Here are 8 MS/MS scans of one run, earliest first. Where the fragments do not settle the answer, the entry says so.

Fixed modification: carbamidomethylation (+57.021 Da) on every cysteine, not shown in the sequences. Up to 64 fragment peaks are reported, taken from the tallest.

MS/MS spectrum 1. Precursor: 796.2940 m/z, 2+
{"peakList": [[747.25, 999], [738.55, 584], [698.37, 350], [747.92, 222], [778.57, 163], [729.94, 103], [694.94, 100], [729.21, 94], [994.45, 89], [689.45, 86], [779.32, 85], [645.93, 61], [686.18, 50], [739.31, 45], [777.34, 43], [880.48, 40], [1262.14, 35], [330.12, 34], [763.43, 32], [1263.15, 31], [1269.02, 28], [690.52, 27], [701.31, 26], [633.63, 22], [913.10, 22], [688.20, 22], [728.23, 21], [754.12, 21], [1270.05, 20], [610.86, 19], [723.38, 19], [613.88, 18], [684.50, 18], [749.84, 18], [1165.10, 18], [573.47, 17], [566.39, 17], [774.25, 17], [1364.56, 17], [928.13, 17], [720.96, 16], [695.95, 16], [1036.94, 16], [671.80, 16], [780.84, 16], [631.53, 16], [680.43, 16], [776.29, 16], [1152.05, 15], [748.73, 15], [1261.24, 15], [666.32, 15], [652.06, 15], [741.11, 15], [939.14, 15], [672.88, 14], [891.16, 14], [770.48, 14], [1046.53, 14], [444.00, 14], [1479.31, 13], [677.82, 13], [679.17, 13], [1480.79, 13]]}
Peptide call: INSNHINSNS(ph)TGS(ph)S (uncertain, 55%); else INSNHINSNS(ph)T(ph)GSS (outside chance, 15%); else INSNHINSNST(ph)GS(ph)S (outside chance, 15%); else INSNHINSNS(ph)TGSS(ph) (outside chance, 5%)
Too few site-determining ions to place the modification firmly.
Taxon: Mus musculus
Identified fragments for the leading candidate: y3 at 330.12 | y12-H3PO4++ at 633.63 | b13-H3PO4++ at 694.94 | y7-H3PO4 at 701.31 | p-H3PO4++ at 747.25 | b8 at 880.48 | y8 at 913.10 | b9 at 994.45

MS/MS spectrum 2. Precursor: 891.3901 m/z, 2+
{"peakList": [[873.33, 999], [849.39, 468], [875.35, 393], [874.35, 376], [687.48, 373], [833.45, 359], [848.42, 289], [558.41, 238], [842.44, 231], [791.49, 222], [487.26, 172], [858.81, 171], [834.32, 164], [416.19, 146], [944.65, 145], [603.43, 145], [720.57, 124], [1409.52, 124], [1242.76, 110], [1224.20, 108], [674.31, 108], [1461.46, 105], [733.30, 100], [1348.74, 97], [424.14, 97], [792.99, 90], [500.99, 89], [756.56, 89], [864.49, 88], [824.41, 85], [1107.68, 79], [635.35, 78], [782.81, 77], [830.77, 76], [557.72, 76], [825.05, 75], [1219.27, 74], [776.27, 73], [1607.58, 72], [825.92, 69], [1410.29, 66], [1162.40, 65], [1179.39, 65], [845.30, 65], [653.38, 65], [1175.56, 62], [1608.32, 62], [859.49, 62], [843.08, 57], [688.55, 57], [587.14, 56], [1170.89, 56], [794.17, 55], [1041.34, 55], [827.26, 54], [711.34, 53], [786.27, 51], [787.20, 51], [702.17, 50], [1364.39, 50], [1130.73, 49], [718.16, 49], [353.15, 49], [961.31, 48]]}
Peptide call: EAGDS(ph)PNSASVEAALQR (probable, 90%); else EAGDSPNS(ph)ASVEAALQR (outside chance, 10%)
Too few site-determining ions to place the modification firmly.
Taxon: Mus musculus
Identified fragments for the leading candidate: y3 at 416.19 | y4 at 487.26 | y5 at 558.41 | b7-H3PO4 at 653.38 | y6 at 687.48 | y6 M+1 at 688.55 | b7-H2O at 733.30 | y7 at 786.27 | y15++ at 791.49 | p-H3PO4++ at 842.44 | y8 at 873.33 | y8 M+1 at 874.35 | y9 at 944.65 | b12 at 1224.20 | y12 at 1242.76 | y13 at 1409.52 | b15-H2O at 1461.46 | b16 at 1607.58

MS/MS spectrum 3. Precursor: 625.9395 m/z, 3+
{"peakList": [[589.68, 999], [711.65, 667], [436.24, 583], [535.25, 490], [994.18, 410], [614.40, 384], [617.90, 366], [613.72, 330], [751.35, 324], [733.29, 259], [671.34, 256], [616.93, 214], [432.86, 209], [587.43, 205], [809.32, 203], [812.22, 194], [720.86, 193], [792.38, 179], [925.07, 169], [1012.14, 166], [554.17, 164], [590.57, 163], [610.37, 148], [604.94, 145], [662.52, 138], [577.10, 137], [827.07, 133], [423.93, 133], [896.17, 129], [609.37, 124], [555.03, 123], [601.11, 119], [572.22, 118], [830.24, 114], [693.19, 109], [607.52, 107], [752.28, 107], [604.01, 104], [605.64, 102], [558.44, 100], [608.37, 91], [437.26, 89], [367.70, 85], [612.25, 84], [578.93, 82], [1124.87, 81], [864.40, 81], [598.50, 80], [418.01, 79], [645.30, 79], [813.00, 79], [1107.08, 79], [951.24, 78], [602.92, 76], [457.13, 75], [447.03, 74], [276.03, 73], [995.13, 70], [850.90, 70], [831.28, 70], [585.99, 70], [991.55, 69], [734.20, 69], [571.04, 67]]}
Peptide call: LTS(ph)DAEDLSLESVCTR (favoured, 80%); else LT(ph)SDAEDLSLESVCTR (outside chance, 15%)
Too few site-determining ions to place the modification firmly.
Taxon: Mus musculus
Identified fragments for the leading candidate: y2 at 276.03 | y3-H2O at 418.01 | y7++ at 432.86 | y3 at 436.24 | y3 M+1 at 437.26 | y4 at 535.25 | b10-H2O++ at 554.17 | b11-H3PO4++ at 578.93 | b12++ at 671.34 | b13-H2O++ at 711.65 | b13++ at 720.86 | y6-H2O at 733.29 | y6 at 751.35 | y6 M+1 at 752.28 | b7 at 812.22 | y7 at 864.40 | y8 at 951.24

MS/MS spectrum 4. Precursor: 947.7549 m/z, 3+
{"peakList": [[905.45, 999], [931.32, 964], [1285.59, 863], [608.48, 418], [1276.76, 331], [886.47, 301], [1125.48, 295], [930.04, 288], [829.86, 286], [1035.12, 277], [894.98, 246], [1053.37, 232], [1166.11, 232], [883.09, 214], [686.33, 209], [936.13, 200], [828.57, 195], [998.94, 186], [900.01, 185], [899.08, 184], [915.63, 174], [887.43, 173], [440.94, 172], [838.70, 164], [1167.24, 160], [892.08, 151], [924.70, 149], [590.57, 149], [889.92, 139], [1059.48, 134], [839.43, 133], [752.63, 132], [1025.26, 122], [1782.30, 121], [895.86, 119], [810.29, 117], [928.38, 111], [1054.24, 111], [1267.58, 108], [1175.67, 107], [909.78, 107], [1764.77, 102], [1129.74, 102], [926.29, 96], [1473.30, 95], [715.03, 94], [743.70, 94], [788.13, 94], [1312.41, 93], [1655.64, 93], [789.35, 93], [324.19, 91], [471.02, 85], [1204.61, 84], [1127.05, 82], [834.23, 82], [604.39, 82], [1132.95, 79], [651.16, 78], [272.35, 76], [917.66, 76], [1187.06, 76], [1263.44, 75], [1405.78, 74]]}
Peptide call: LTLSGSDS(ph)VILGDTTNGANDEEDGQPR (outside chance, 30%); else LTLS(ph)GSDSVILGDTTNGANDEEDGQPR (outside chance, 25%); else LTLSGS(ph)DSVILGDTTNGANDEEDGQPR (outside chance, 25%); else LT(ph)LSGSDSVILGDTTNGANDEEDGQPR (outside chance, 10%)
Too few site-determining ions to place the modification firmly.
Taxon: Mus musculus
Identified fragments for the leading candidate: y12++ at 651.16 | y7 at 829.86 | b18++ at 892.08 | y17++ at 894.98 | b19-H3PO4++ at 900.01 | b10-H2O or y20-H3PO4++ at 1035.12 | b11 at 1166.11 | b11 M+1 at 1167.24 | y11 at 1187.06 | y23-H2O++ at 1204.61 | b25-H2O++ or b25-NH3++ at 1276.76 | b25++ at 1285.59

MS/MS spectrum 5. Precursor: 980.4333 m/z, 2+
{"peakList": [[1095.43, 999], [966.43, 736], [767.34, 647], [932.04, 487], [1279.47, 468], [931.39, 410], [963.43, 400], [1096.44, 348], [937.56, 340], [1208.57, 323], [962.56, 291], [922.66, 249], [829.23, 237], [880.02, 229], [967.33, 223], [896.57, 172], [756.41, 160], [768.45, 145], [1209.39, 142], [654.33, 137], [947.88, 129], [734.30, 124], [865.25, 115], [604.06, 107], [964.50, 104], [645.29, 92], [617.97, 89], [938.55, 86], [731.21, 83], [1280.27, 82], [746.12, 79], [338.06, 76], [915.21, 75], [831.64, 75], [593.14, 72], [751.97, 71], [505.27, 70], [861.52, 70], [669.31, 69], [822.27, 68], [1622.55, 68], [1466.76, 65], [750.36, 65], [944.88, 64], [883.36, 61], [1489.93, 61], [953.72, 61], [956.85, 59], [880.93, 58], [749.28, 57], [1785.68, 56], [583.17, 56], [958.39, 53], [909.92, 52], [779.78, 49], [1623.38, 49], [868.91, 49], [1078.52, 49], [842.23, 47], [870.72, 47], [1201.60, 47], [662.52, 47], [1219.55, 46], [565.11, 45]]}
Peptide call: STDS(ph)PIAIEPLSESDYR (probable, 95%)
Taxon: Mus musculus
Identified fragments: y2 at 338.06 | b6-H3PO4 at 583.17 | b7-H3PO4 at 654.33 | y5 at 669.31 | b7-H2O at 734.30 | y6 at 756.41 | b8-H3PO4 at 767.34 | b8-H3PO4 M+1 at 768.45 | y14-H3PO4++ at 779.78 | y14++ at 829.23 | b8 at 865.25 | b9-H3PO4 at 896.57 | p-H3PO4++ at 931.39 | y8 at 966.43 | y8 M+1 at 967.33 | y9-NH3 at 1078.52 | y9 at 1095.43 | y9 M+1 at 1096.44 | y10 at 1208.57 | y10 M+1 at 1209.39 | y11 at 1279.47 | y11 M+1 at 1280.27 | b15 at 1622.55 | b15 M+1 at 1623.38 | b16 at 1785.68

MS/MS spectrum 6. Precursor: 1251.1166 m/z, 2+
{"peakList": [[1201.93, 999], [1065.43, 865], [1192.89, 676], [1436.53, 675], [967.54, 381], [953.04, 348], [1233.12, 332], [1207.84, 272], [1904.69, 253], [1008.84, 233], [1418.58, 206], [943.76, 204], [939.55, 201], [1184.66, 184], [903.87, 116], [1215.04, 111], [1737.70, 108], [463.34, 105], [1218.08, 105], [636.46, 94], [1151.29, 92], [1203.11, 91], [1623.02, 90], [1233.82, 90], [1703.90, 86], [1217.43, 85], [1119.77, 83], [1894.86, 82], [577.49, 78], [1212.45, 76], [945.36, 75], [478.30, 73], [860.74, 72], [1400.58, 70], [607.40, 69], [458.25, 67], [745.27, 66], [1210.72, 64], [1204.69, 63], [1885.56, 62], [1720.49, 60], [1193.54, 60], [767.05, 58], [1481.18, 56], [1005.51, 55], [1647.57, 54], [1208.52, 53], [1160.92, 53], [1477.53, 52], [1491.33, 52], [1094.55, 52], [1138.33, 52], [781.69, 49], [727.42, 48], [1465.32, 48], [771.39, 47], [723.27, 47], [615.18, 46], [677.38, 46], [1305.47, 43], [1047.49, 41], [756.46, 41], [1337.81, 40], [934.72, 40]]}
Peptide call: SLVSPIPSPTGTISVPNSCPAS(ph)PR (probable, 90%)
Taxon: Mus musculus
Identified fragments: y7-H3PO4 at 756.46 | y6 at 767.05 | y16++ at 860.74 | y18-H3PO4++ at 903.87 | y18-H2O++ at 943.76 | y18++ at 953.04 | y9-H3PO4 at 967.54 | y20-H3PO4++ at 1008.84 | y9 at 1065.43 | y22++ at 1151.29 | p-H3PO4++ at 1201.93 | y23++ at 1207.84 | b14 at 1337.81 | b15-H2O at 1418.58 | b15 at 1436.53 | y16 at 1720.49 | b19 at 1894.86 | y18 at 1904.69

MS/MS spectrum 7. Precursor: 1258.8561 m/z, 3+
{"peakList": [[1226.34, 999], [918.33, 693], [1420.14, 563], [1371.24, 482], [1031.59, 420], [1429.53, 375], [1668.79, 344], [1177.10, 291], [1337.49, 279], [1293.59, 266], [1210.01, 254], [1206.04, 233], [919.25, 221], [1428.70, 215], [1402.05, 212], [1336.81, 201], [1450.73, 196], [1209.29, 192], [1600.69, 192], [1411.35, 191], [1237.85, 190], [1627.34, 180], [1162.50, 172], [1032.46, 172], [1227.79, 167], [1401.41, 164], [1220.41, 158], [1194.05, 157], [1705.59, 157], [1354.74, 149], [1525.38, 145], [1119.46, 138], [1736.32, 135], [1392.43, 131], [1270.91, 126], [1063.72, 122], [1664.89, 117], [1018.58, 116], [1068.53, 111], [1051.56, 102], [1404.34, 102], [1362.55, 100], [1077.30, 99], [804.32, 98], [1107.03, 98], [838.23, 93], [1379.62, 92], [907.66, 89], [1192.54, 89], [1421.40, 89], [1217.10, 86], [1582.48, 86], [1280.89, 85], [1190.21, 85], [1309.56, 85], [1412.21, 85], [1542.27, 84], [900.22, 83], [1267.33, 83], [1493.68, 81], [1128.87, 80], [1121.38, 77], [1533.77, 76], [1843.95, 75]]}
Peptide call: FTVDLDS(ph)DEDFSGLDEKDEDEDFLPLDAT(ph)PPK (favoured, 80%); else FT(ph)VDLDSDEDFSGLDEKDEDEDFLPLDAT(ph)PPK (outside chance, 15%)
Too few site-determining ions to place the modification firmly.
Taxon: Mus musculus
Identified fragments for the leading candidate: y7-NH3 or y21+++ at 804.32 | y8 at 918.33 | y8 M+1 at 919.25 | y9 at 1031.59 | y9 M+1 at 1032.46 | y18++ at 1077.30 | b10-H3PO4 or b19++ at 1119.46 | y20++ at 1162.50 | b20++ at 1177.10 | b21-H3PO4++ at 1192.54 | y21++ at 1206.04 | y31+++ at 1210.01 | p-H3PO4+++ at 1226.34 | y11 at 1293.59 | y23++ at 1337.49 | y24++ at 1402.05 | b24-H2O++ at 1420.14 | b25-H3PO4++ at 1428.70 | b24++ at 1429.53 | y26-H3PO4++ at 1493.68 | y26-H2O++ at 1533.77 | b28++ at 1627.34 | b29-H3PO4++ at 1668.79

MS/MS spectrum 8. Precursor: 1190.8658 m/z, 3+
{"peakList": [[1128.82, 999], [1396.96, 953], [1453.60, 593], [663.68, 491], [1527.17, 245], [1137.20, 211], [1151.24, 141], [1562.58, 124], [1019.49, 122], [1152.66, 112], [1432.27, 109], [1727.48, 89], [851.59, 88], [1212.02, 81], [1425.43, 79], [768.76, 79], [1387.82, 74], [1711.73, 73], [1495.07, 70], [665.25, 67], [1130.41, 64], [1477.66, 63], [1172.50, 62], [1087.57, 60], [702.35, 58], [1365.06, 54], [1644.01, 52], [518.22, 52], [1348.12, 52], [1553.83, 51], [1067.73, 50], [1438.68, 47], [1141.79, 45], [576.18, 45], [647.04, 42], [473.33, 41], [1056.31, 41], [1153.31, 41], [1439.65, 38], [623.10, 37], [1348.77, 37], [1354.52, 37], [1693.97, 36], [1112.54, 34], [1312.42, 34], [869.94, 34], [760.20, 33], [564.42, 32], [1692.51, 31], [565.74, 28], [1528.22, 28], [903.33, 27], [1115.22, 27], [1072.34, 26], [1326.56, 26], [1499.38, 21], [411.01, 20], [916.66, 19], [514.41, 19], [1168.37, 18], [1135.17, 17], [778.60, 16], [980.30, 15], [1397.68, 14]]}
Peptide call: DAPYAFLPSWYVETM(ox)TQDLPPLSKT(ph)PS(ph)PKD (uncertain, 40%); else DAPYAFLPSWYVETM(ox)TQDLPPLS(ph)KTPS(ph)PKD (uncertain, 40%); else DAPYAFLPSWYVETM(ox)TQDLPPLS(ph)KT(ph)PSPKD (outside chance, 5%)
Too few site-determining ions to place the modification firmly.
Taxon: Mus musculus
Identified fragments for the leading candidate: b5 at 518.22 | y5 at 623.10 | y11++ at 663.68 | b6 at 665.25 | y8 at 1019.49 | y28+++ at 1128.82 | y29+++ at 1152.66 | y20++ at 1212.02 | y11 at 1326.56 | y23-H3PO4++ at 1348.12 | y23++ at 1396.96 | y24++ at 1453.60 | y25++ at 1527.17 | y26-H2O++ at 1553.83 | y26++ at 1562.58

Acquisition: The biological material was derived from Mus musculus. Sample conditions: run type: fraction series; material: testis; extract: phosphopeptides, SCX-IMAC enrichment; fraction: 3. Proteolysis was carried out with trypsin. Which instrument and fragmentation? LTQ Orbitrap and CID. Fragments were measured at unit resolution, so match them within 0.5 m/z.